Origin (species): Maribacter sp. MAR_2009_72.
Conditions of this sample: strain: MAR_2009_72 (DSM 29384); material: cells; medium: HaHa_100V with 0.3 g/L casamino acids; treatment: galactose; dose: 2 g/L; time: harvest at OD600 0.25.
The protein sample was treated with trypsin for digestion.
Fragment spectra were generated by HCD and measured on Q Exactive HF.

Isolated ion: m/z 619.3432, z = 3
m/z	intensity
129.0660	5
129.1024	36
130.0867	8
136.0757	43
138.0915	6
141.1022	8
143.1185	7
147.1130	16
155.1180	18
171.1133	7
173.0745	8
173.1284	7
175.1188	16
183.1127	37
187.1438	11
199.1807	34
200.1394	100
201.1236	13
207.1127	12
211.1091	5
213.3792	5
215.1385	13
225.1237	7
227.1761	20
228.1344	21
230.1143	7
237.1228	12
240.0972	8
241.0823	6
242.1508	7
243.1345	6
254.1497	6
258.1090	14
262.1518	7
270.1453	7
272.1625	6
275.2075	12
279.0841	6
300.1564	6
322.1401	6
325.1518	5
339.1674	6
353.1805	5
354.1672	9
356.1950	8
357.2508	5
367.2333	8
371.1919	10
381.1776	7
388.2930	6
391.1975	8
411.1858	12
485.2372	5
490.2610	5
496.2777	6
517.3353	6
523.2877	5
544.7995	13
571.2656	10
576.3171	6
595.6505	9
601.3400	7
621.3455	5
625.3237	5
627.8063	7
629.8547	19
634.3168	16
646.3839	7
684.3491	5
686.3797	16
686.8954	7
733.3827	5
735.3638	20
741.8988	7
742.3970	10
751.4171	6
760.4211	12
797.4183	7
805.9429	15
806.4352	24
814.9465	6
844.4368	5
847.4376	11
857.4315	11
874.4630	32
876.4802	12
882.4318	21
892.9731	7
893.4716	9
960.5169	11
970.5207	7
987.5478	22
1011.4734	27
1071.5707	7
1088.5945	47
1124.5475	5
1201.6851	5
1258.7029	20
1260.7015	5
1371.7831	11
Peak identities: y(1) +K at 147.1130, y(2) +K at 275.2075, y(3) +L at 388.2930, y(4) +E at 517.3353, y(5) +E at 646.3839, y(6) +N at 760.4211, y(7) +N at 874.4630, y(8) +L at 987.5478, y(9) +T at 1088.5945, y(9)++ at 544.7995, y(10) +L at 1201.6851, y(10)++ at 601.3400, y(11) +G at 1258.7029, y(11)++ at 629.8547, y(12) +L at 1371.7831, y(14)++ +QE at 814.9465, b(2) +NL at 228.1344, b(3) +Q at 356.1950, b(4) +E at 485.2372, y(1)-H2O at 129.1024, y(1)-NH3 at 130.0867, y(7)-NH3 at 857.4315, y(8)-NH3 at 970.5207, y(9)-NH3 at 1071.5707, y(11)-NH3++ at 621.3455, y(14)-H2O++ at 805.9429, y(14)-NH3++ at 806.4352, b(2)-NH3 at 211.1091, b(3)-NH3 at 339.1674, a(2) at 200.1394, internal GLT-H2O at 254.1497, internal GLT at 272.1625, internal ELG at 300.1564, internal LQE-H2O at 353.1805, internal LQE at 371.1919
Proposed peptide: NLQELGLTLNNEELKK
Confidence in the match: very strong, 99%
Error: +1.4 ppm
Share of listed intensity explained: 44%
Bonds covered: 14 of 15
Neutral mass: 1855.008 Da
Residues whose order the peaks leave open: N1-L2